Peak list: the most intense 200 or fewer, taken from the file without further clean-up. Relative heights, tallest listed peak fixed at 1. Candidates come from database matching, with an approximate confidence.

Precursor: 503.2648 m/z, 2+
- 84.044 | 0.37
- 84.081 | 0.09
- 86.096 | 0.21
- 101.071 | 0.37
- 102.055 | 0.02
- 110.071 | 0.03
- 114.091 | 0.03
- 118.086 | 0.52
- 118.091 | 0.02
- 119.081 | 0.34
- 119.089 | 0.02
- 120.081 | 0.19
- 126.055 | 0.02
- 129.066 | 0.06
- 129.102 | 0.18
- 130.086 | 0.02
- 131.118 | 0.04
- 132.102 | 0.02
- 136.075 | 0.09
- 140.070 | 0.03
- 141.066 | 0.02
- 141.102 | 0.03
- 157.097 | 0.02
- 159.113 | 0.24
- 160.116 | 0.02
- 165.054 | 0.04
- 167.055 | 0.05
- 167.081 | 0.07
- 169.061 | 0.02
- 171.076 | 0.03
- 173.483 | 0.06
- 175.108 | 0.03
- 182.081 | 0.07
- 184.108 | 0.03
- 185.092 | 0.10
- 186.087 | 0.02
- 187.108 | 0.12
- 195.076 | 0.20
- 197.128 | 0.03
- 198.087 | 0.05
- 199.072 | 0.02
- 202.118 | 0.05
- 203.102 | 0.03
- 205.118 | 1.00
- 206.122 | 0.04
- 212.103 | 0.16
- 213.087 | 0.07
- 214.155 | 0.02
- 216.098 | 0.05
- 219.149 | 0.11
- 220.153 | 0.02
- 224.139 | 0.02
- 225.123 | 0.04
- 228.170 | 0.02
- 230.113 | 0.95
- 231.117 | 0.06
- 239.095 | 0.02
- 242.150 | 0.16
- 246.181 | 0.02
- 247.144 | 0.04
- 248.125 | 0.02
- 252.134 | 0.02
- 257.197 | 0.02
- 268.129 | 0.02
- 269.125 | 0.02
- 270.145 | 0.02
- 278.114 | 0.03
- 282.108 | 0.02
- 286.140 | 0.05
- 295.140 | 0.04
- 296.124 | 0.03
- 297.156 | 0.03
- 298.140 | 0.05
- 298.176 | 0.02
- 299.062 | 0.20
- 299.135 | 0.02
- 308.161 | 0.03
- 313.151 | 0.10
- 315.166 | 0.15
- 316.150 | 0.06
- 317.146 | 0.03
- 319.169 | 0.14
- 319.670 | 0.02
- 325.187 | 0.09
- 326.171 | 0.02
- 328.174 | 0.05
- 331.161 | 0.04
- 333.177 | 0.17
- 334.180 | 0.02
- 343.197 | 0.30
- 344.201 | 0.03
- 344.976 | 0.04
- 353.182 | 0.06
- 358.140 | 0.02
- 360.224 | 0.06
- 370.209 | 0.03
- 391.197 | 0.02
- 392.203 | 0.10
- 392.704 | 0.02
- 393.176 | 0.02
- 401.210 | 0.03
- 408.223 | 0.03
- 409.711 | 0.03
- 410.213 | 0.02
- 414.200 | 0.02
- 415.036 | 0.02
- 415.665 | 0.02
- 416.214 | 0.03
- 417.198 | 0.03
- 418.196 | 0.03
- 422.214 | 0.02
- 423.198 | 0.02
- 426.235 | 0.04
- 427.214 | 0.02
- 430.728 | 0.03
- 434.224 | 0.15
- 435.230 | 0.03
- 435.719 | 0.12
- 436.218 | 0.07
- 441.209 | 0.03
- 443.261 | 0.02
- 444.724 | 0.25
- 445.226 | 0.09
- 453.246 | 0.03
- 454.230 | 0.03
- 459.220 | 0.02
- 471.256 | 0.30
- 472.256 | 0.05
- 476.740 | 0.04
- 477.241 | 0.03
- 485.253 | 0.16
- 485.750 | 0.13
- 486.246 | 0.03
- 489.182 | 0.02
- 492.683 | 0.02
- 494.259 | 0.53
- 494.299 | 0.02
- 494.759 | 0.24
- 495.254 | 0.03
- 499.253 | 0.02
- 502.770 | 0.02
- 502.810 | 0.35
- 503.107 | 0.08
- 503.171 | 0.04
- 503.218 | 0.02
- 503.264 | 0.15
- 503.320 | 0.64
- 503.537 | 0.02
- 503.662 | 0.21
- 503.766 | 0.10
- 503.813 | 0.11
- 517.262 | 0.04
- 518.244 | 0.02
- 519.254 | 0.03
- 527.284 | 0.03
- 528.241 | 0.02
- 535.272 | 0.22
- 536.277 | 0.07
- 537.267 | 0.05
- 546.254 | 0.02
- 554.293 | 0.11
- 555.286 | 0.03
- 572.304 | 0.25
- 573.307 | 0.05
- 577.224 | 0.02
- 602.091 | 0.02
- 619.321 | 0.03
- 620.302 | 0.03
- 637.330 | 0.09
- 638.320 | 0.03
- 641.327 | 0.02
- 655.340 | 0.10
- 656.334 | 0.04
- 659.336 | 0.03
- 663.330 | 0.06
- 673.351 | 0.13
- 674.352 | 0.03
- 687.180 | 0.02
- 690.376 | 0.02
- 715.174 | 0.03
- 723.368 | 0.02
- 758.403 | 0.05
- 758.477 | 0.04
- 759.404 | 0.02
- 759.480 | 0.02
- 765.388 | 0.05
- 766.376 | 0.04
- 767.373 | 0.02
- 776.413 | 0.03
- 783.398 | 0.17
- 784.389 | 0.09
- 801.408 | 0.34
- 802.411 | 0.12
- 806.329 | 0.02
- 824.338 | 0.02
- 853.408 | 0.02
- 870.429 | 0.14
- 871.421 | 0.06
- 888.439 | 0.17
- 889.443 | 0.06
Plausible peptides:
1. TQLQTTQSV (confidence 0.99)
Modified residues: none
Molecular formula: C41H72N12O17
Calculated mass: 1004.5138 Da
Precursor error: +1.2 ppm
Intensity explained: 56%
Cleavages seen: 7 of 8
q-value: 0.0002
From protein: Ubiquitin-associated protein 2-like (UBAP2L, Q14157)
Protein positions: 627-635
Organism: Homo sapiens
Measured neutral mass: 1004.515 Da
Stretches of unproven order: T1-Q2
Fragment annotation: 84.044 (immonium Q-NH3) | 86.096 (immonium L/I) | 101.071 (immonium Q) | 118.086 (y1) | 119.089 (y1+i) | 175.108 (internal TT-CO) | 185.092 (internal TT-H2O) | 187.108 (y2-H2O) | 198.087 (internal QS-H2O) | 202.118 (a2) | 203.102 (internal TT) | 205.118 (y2) | 206.122 (y2+i) | 212.103 (b2-H2O) | 213.087 (b2-NH3) | 214.155 (internal QL-CO) | 216.098 (internal QS) | 230.113 (b2) | 231.117 (b2+i) | 242.150 (internal QL) | 299.135 (internal TQS-H2O) | 313.151 (internal QTT-H2O) | 315.166 (y3-H2O) | 316.150 (y3-NH3) | 317.146 (internal TQS) | 325.187 (b3-H2O) | 326.171 (b3-NH3) | 331.161 (internal QTT) | 333.177 (y3) | 334.180 (y3+i) | 343.197 (b3) | 344.201 (b3+i) | 370.209 (internal QLQ) | 416.214 (y4-H2O) | 417.198 (y4-NH3) | 418.196 (internal TTQS) | 434.224 (y4) | 435.230 (y4+i) | 443.261 (a4) | 453.246 (b4-H2O) | 454.230 (b4-NH3) | 459.220 (internal QTTQ) | 471.256 (b4) | 472.256 (b4+i) | 494.259 (p-H2O²⁺) | 494.759 (p-H2O²⁺+i) | 503.264 (p²⁺) | 517.262 (y5-H2O) | 518.244 (y5-NH3) | 535.272 (y5) | 536.277 (y5+i) | 554.293 (b5-H2O) | 572.304 (b5) | 573.307 (b5+i) | 655.340 (b6-H2O) | 663.330 (y6) | 673.351 (b6) | 674.352 (b6+i) | 758.403 (y7-H2O) | 759.404 (y7-H2O+i) | 776.413 (y7) | 783.398 (b7-H2O) | 784.389 (b7-NH3) | 801.408 (b7) | 802.411 (b7+i) | 870.429 (b8-H2O) | 871.421 (b8-NH3) | 888.439 (b8) | 889.443 (b8+i)

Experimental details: Species sampled: Homo sapiens. Keep in mind that nobody digested this sample with a protease before measuring it. For these measurements the instrument was Orbitrap Fusion and fragmentation was done by HCD.